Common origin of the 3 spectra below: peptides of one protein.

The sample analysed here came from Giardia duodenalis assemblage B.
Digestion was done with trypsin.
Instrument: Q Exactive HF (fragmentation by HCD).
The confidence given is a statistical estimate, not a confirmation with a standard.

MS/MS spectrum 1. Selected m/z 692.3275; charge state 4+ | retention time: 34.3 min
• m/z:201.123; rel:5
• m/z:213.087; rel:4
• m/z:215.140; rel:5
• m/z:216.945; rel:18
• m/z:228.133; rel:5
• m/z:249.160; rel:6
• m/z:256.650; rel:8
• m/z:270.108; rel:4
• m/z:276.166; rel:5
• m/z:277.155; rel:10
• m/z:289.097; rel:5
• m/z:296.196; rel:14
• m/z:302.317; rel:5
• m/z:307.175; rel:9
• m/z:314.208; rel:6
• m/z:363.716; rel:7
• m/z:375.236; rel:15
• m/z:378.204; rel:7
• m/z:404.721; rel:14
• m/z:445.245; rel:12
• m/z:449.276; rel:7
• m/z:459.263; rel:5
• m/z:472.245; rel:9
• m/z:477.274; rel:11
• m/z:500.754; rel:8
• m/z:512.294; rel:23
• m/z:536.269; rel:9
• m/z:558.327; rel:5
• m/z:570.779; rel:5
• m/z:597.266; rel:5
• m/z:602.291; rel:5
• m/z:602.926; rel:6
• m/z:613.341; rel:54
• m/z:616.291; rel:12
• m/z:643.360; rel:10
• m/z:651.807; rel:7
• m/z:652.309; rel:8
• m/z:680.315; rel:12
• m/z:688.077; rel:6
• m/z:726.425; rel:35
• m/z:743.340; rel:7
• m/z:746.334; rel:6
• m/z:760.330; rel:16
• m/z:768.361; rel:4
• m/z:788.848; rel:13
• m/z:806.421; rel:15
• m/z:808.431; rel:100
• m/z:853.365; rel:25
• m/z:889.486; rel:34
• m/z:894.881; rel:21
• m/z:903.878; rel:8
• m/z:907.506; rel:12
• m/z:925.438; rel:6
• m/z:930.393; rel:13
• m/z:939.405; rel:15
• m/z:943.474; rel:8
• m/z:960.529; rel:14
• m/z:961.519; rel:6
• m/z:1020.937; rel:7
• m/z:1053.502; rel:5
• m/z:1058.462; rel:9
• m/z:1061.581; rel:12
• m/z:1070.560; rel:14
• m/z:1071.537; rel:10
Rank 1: RPLFEYHGAC[+57.0215]AGC[+57.0215]GETAYITHVTR, very strong
Fragment assignments:
ion	m/z
int VT	201.123
int IT	215.140
int YI-CO	249.160
y4^2+	256.650
y2	276.166
int YI	277.155
int GAC[+57.0215]	289.097
y5^2+	307.175
y6^2+	363.716
y3	375.236
int YIT	378.204
y7^2+	445.245
b7^2+	472.245
b8^2+	500.754
y4	512.294
b9^2+	536.269
b16^3+	602.926
y5	613.341
b10^2+	616.291
b5	643.360
b11^2+	651.807
b11^2+ 13C	652.309
b12^2+	680.315
precursor-NH3^4+	688.077
y6	726.425
b13^2+	760.330
y14^2+	768.361
b14^2+	788.848
b6	806.421
b15^2+	853.365
y7	889.486
b16-H2O^2+	894.881
b16^2+	903.878
b17-H2O^2+	930.393
b17^2+	939.405
b7	943.474
y8	960.529
b18^2+	1020.937
y9	1061.581
b9	1071.537

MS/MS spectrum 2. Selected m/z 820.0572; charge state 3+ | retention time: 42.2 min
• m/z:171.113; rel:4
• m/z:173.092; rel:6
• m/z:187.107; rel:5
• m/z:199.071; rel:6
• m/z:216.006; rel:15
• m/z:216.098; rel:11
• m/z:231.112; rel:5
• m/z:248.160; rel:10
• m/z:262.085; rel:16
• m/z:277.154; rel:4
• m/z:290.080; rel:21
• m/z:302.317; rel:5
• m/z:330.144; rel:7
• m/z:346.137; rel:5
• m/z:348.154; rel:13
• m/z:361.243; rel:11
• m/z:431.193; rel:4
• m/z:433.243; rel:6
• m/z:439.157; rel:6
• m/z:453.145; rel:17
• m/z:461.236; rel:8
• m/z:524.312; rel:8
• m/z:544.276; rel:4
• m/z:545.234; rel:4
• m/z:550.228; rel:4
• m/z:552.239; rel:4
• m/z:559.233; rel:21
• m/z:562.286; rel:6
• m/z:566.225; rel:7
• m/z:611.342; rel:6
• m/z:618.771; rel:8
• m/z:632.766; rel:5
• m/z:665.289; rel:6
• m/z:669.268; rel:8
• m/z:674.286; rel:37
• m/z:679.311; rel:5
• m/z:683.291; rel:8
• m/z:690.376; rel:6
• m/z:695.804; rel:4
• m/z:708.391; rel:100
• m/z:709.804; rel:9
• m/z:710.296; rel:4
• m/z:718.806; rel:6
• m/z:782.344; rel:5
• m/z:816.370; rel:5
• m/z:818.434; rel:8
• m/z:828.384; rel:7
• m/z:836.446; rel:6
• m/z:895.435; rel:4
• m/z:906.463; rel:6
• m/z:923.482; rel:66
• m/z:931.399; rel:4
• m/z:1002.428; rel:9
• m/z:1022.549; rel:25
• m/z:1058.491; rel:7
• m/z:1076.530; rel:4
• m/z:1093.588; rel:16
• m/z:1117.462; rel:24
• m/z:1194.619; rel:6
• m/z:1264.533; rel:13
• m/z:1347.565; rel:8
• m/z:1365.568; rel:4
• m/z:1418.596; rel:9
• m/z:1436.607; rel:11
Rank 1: C[+57.0215]EYLIHDADFTAVSQPSYLTK, very strong
Fragment assignments:
ion	m/z
int AV	171.113
int TA	173.092
int VS	187.107
int SQ	216.098
y2	248.160
a2	262.085
int YL	277.154
b2	290.080
int PSY-H2O	330.144
int PSY	348.154
y3	361.243
int HDAD	439.157
b3	453.145
int PSYL	461.236
y4	524.312
b9-H2O^2+	550.228
b9^2+	559.233
int PSYLT	562.286
b4	566.225
y5	611.342
b10^2+	632.766
b11-H2O^2+	674.286
b5	679.311
b11^2+	683.291
y6-H2O	690.376
y6	708.391
b12-H2O^2+	709.804
b12^2+	718.806
b6	816.370
y7-H2O	818.434
y7	836.446
y8-NH3	906.463
y8	923.482
b7	931.399
b8	1002.428
y9	1022.549
y19-NH3^2+	1076.530
y10	1093.588
b9	1117.462
y11	1194.619
b10	1264.533
b11-H2O	1347.565
b11	1365.568
b12-H2O	1418.596
b12	1436.607

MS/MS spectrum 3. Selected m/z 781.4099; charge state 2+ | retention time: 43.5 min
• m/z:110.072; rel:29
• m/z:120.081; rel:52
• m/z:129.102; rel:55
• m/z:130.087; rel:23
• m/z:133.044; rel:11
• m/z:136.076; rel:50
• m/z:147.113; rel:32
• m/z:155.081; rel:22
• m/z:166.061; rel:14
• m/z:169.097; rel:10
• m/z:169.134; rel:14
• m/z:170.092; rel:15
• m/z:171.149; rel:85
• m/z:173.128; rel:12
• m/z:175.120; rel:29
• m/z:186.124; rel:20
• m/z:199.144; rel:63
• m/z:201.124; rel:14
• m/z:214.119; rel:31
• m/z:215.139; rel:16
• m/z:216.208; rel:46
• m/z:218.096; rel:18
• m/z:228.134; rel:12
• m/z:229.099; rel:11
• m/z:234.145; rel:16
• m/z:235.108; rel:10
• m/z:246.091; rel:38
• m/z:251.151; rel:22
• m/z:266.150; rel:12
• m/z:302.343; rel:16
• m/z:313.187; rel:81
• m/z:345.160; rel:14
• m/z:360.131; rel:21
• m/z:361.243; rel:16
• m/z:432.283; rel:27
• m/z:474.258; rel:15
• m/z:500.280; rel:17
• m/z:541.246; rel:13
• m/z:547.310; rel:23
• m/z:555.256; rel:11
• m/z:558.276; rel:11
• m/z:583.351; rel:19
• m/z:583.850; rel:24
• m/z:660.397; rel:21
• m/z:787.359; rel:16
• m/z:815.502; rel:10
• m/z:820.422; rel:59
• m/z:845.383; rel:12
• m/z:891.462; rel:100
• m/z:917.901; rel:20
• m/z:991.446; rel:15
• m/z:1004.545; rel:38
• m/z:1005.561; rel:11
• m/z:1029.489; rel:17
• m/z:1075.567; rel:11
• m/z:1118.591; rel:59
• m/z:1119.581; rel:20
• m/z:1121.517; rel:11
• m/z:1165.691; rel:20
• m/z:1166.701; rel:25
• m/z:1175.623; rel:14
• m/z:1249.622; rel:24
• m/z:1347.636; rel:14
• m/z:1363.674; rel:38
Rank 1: VVNMNLAC[+57.0215]IDATIK, very strong
Fragment assignments:
ion	m/z
y1-H2O	129.102
y1-NH3	130.087
imm(C(cam))	133.044
y1	147.113
a2	171.149
int VN-CO	186.124
b2	199.144
int VN	214.119
int TI	215.139
int NM-CO	218.096
int NL	228.134
int NM	246.091
b3	313.187
int VNM	345.160
y3	361.243
y4	432.283
b5-NH3	541.246
y5	547.310
b5	558.276
y6	660.397
y7	820.422
y8	891.462
y9	1004.545
y10	1118.591
y11	1249.622
y12	1363.674

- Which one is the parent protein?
  Pyruvate dehydrogenase (Ferredoxin/flavodoxin-dependent) (QR46_1014, A0A132NY12).

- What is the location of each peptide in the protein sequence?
  CEYLIHDADFTAVSQPSYLTK (480-500), VVNMNLACIDATIK (603-616), RPLFEYHGACAGCGETAYITHVTR (828-851).

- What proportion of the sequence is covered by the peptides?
  Of 1199 residues, they cover 59 (5%).